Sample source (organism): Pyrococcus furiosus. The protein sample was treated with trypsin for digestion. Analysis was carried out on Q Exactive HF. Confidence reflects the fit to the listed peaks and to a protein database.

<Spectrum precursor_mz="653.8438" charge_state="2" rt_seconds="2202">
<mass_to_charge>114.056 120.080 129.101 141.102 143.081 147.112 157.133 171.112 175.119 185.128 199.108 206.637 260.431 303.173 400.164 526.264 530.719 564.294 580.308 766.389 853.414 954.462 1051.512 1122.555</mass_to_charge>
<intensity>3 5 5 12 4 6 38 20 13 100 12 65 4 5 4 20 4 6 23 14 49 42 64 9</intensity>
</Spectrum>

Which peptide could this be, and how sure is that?
LAAPTSWYIER (confident, 99%)

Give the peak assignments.
mz,ion
143.081,internal-AA
157.133,a2
171.112,internal-PT-CO
175.119,y1
185.128,b2
199.108,internal-PT
526.264,y8^2
580.308,y4
766.389,y5
853.414,y6
954.462,y7
1051.512,y8
1122.555,y9